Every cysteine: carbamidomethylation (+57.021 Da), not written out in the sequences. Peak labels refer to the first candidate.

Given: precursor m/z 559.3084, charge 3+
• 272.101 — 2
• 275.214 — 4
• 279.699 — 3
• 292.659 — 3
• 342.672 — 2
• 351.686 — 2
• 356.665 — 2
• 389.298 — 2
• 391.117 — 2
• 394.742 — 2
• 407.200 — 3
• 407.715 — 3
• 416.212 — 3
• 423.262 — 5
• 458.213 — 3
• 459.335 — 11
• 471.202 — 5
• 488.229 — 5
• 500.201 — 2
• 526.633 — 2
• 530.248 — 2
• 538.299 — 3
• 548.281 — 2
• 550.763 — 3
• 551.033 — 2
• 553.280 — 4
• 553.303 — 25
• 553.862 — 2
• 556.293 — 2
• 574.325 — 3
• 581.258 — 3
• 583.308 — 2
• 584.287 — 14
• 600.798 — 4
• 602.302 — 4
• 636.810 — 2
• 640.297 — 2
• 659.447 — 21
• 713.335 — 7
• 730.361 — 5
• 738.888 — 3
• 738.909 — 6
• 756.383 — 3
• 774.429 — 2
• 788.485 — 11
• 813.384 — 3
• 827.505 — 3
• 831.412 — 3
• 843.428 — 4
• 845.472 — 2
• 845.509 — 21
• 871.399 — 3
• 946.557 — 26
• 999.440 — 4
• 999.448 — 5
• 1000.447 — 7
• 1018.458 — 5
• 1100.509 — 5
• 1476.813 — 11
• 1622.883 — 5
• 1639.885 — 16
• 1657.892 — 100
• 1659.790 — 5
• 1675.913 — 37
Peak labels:
459.34	y4
279.70	y5^2+
659.45	y6
788.49	y7
394.74	y7^2+
845.51	y8
423.26	y8^2+
946.56	y9
538.30	y10^2+
1476.81	y13
738.91	y13^2+
774.43	y14^2+
488.23	b4
730.36	b6
831.41	b7
416.21	b7^2+
827.51	y8-H2O
471.20	b4-NH3
583.31	b5-H2O
584.29	b5-NH3
713.34	b6-NH3
813.38	b7-H2O
407.20	b7-H2O^2+
871.40	b8-NH3
999.45	b9-H2O
1000.45	b9-NH3
1100.51	b10-H2O
550.76	b10-H2O^2+
756.38	b14-H2O^2+
553.30	precursor-H2O^3+
1675.91	precursor
Proposed sequence: QAKCLETGETVAIKK
Probability correct: 99%
PTMs: only the fixed ones
Monoisotopic mass: 1674.8975 Da
Intensity explained: 56%
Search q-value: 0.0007
Measured neutral mass: 1674.903 Da
Peptide ends: one end was not made by the enzyme

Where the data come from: This sample is of Arabidopsis thaliana origin. Cleaved with chymotrypsin.